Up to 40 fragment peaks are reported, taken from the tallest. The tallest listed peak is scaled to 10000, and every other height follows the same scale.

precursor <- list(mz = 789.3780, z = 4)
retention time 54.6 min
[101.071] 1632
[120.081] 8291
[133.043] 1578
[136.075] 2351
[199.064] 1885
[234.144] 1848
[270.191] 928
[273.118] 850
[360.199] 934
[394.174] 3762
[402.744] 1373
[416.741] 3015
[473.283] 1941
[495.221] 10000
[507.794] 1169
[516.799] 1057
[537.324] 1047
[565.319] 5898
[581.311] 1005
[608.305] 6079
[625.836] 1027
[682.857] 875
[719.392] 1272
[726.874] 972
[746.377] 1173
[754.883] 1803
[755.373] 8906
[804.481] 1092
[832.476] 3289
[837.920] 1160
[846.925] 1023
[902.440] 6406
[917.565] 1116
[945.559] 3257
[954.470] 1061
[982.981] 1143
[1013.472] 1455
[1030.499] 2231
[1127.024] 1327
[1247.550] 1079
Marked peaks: 101.071 immonium Q, 120.081 immonium F, 133.043 immonium C(cam), 234.144 y(2), 270.191 b(2), 273.118 int(ANS), 360.199 b(7)²⁺, 394.174 y(3), 416.741 b(8)²⁺, 473.283 b(9)²⁺, 495.221 y(4), 507.794 b(10)-H2O²⁺, 516.799 b(10)²⁺, 537.324 a(5), 565.319 b(5), 581.311 b(11)-H2O²⁺, 608.305 y(5), 625.836 b(12)²⁺, 682.857 b(13)²⁺, 719.392 b(7), 754.883 b(15)²⁺, 755.373 y(6), 804.481 a(8), 832.476 b(8), 837.920 b(17)-H2O²⁺, 846.925 b(17)²⁺, 902.440 y(7), 917.565 a(9), 945.559 b(9), 954.470 b(19)²⁺, 982.981 b(20)²⁺, 1013.472 y(8)-NH3, 1030.499 y(8), 1127.024 b(22)²⁺, 1247.550 y(10)
Proposed peptide: LRHSAPGLLSM[+15.9949]ANSGPSTNGC[+57.0215]QFFITC[+57.0215]SK
Probability: 99%
Bonds covered: 19 of 28
Protein's organism: Homo sapiens
Measured neutral mass: 3153.483 Da
Order not fixed by the main ion series: L1-R2, H3-A5, P6-G7, M11-A12, S14-G15, P16-S17, T18-N19, S28-K29

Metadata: organism=Homo sapiens. Recorded for this sample: strain: HEK293; material: cells; method: SILAC labelling; fraction: 14. Protease: trypsin. Fragmented using HCD.